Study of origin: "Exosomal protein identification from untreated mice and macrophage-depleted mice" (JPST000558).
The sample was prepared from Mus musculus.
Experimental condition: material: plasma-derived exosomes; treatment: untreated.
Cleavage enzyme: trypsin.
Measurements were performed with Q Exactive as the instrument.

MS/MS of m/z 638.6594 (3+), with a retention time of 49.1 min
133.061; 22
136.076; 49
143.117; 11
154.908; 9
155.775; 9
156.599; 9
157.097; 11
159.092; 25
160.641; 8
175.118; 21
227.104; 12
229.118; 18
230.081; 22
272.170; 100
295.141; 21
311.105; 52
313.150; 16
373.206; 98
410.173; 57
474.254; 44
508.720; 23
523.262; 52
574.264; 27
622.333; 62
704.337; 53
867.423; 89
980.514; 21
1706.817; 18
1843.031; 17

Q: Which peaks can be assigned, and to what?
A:
373.206 y3
474.254 y4
704.337 y6
867.423 y7
311.105 b2
410.173 b3
523.262 b4
622.333 b5
229.118 y4-NH3++
295.141 int PSQ-H2O
313.150 int PSQ
136.076 immonium Y

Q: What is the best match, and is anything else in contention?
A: YM[+15.9949]VLVPSQLYTETPEK - 99%

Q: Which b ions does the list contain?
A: b2, b3, b4 and b5.

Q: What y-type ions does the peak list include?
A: y3, y4, y6 and y7.

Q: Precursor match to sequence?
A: Theoretical m/z = 638.6570, thus error = +3.7 ppm.

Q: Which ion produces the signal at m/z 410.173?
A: m/z 410.173 represents b3, namely the first 3 residues (YMV), charge 1+.